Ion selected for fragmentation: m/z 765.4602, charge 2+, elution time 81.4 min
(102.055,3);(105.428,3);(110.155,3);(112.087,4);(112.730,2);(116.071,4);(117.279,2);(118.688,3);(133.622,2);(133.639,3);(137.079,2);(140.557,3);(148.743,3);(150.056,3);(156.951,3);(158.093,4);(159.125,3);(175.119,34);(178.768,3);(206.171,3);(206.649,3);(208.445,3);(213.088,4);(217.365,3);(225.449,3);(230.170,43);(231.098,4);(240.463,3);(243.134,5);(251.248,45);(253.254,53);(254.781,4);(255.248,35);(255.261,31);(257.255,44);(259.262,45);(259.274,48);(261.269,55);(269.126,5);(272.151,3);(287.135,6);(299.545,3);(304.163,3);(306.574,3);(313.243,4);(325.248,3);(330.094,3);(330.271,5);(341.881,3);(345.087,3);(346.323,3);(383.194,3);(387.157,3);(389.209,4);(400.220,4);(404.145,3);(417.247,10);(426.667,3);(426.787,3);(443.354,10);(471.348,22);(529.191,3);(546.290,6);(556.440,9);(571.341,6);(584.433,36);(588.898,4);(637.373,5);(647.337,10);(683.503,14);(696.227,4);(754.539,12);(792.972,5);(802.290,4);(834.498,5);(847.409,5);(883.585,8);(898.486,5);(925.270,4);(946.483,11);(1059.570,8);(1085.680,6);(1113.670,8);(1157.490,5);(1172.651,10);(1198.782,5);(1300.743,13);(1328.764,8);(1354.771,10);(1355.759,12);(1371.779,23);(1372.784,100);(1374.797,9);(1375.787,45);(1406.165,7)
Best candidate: K[+229.1629]LIVAETELER 95% / [+229.1629]-KLIVAETELER 5%
Molecular formula: C65[13C]4H121N16[15N]O21
Precursor error: +2.0 ppm
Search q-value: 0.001
Source protein: Tropomyosin (MGAL_10B038529, A0A8B6F9D9)
Protein's organism: Mytilus galloprovincialis
Precursor neutral mass: 1528.906 Da
Residues whose order the peaks leave open: none
Fragment assignments (top candidate): 102.055 Imm-E | 112.087 Imm-R-NH3 | 158.093 y1-NH3 | 175.119 y1 | 230.170 tag ion | 287.135 y2-NH3 | 304.163 y2 | 330.271 a1 | 400.220 y3-NH3 | 417.247 y3 | 443.354 a2 | 471.348 b2 | 546.290 y4 | 556.440 a3 | 584.433 b3 | 647.337 y5 | 683.503 b4 | 754.539 b5 | 847.409 y7 | 883.585 b6 | 946.483 y8 | 1059.570 y9 | 1085.680 a8 | 1113.670 b8 | 1172.651 y10

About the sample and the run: Taxon: Mytilus galloprovincialis. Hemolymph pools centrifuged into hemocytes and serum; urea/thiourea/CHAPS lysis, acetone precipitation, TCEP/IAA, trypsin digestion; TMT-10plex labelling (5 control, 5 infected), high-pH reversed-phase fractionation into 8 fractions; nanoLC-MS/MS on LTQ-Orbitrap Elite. Sample conditions: run type: fraction series; material: hemocytes; tmt mix: 5 control and 5 Vibrio splendidus infected pools; fraction: high pH fraction 4. enzyme=trypsin. Acquired on LTQ Orbitrap Elite.